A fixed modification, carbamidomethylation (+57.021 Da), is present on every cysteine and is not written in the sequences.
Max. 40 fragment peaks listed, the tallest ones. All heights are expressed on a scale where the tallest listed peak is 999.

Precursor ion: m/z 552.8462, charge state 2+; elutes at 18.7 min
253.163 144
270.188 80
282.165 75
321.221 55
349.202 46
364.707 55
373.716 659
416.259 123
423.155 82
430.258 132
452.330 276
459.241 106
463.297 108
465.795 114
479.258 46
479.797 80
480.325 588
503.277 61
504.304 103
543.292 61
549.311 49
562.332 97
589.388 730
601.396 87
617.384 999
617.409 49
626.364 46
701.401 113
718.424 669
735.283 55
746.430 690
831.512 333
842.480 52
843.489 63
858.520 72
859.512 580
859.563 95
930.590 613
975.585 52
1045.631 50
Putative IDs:
1) LRPLHELVK 0.99
Formula: C51H89N15O12 | Theoretical neutral mass: 1103.6815 Da | Error: -3.3 ppm | Backbone bonds with an ion: 6 of 8 | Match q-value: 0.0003 | Order taken from the database: L1-R2, P3-L4
Explained peaks:
| m/z | ion |
|---|---|
| 253.163 | b2-NH3 |
| 270.188 | b2 |
| 364.707 | b6-H2O^2 |
| 373.716 | b6^2 |
| 430.258 | b7^2 |
| 452.330 | a4 |
| 463.297 | b4-NH3 |
| 479.258 | internal-HELV |
| 479.797 | b8^2 |
| 480.325 | b4 |
| 504.304 | internal-RPLH |
| 589.388 | a5 |
| 617.384 | b5 |
| 746.430 | b6 |
| 831.512 | a7 |
| 842.480 | b7-NH3 |
| 859.512 | b7 |

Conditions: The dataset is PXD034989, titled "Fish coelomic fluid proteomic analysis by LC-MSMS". Protease used: trypsin. Source instrument: timsTOF Pro.